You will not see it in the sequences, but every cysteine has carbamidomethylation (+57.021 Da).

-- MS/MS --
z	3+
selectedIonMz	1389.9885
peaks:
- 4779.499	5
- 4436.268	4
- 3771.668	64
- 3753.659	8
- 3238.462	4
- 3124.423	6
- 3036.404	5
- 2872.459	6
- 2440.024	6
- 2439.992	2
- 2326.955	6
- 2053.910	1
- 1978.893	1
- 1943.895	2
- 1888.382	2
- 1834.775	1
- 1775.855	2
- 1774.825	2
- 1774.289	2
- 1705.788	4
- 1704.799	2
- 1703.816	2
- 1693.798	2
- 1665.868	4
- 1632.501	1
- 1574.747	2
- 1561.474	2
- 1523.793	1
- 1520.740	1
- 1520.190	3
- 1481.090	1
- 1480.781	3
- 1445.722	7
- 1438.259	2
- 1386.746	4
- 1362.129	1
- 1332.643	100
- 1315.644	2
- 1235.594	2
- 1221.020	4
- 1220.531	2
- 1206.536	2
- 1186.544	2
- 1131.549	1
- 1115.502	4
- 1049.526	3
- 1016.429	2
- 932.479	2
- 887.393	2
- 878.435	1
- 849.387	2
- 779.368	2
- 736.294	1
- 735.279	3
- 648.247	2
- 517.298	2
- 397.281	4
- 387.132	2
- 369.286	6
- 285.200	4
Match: IVALPECFNSPYGTQYFKDYAEEIPGESSNMLAEVAK (prob. 90%)
Monoisotopic mass: 4166.9493 Da
Mass error: -1.4 ppm
Share of listed intensity explained: 69%
Bond coverage: 12 of 36
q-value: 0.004
Precursor neutral mass: 4166.944 Da
Identified fragments:
- 1332.643: y13
- 3771.668: y33
- 3753.659: y33-H2O
- 1445.722: y14
- 3124.423: y28
- 369.286: a4
- 3238.462: y29
- 397.281: b4
- 735.279: internal PECFNS
- 1049.526: y10
- 1574.747: y15
- 517.298: y5
- 387.132: internal PEC
- 1315.644: y13-NH3
- 1774.825: y17
- 1235.594: y12
- 779.368: y15-NH3^2+
- 1703.816: y16
- 648.247: internal PECFN
- 1362.129: b23^2+
- 1131.549: b10

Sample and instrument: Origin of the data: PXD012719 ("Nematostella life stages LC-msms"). Species: Nematostella vectensis. Digestion enzyme: trypsin. The mass spectrometer used for acquisition was Q Exactive. These are deconvoluted peaks, so an ion of higher charge, the precursor included, can appear at its 1+ m/z.